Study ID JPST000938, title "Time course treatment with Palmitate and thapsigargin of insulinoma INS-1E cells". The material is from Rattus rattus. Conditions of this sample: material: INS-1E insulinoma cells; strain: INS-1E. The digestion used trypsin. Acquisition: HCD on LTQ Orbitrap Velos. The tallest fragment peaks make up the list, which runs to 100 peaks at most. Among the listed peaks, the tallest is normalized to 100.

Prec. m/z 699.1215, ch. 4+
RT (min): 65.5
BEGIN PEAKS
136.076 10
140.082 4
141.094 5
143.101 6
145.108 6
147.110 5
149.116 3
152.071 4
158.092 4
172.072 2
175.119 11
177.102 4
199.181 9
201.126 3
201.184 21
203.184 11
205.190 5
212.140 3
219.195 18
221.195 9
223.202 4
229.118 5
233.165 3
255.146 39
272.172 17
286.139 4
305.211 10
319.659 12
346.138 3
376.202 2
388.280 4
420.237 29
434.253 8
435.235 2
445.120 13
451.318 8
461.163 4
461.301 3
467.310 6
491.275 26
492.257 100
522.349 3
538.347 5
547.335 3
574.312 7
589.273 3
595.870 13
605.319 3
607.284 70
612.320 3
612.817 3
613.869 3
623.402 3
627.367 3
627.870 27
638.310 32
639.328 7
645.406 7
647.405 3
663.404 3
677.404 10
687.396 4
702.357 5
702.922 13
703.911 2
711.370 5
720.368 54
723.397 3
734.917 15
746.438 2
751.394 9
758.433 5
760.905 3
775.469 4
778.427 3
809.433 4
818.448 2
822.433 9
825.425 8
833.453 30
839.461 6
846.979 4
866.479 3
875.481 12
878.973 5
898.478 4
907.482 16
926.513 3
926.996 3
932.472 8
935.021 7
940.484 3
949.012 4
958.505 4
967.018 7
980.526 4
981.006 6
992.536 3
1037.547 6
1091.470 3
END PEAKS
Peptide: [+304.2054]-DAM[+15.9949]LAK[+304.2054]VDSSNGFLIDGYPR
Reliability: almost certain, 99%
Modified residues: an iTRAQ 8-plex tag on the N-terminus, oxidation on M3 and an iTRAQ 8-plex tag on K6
Calculated mass: 2792.4628 Da
Bonds covered: 18 of 19
Order not fixed by the main ion series: S10-N11
Peaks accounted for:
136.076	Y immonium
158.092	y1-NH3
172.072	internal NG
175.119	y1
201.126	internal ID-CO
229.118	internal ID
255.146	y2-NH3
272.172	y2
286.139	internal IDG
305.211	intact tag
346.138	internal SSNG
420.237	b1
435.235	y3
491.275	b2
492.257	y4
574.312	b3-CH4SO
589.273	y5-H2O
607.284	y5
627.870	b6(2+)
638.310	b3
647.405	internal K[+304.2054]VD
677.404	b7(2+)
687.396	b4-CH4SO
702.357	y6-H2O
720.368	y6
723.397	a4
734.917	b8(2+)
751.394	b4
758.433	b5-CH4SO
778.427	b9(2+)
822.433	b5
833.453	y7
878.973	b11(2+)
898.478	b12-H2O(2+)
907.482	b12(2+)
980.526	y8
981.006	b13(2+)
1037.547	y9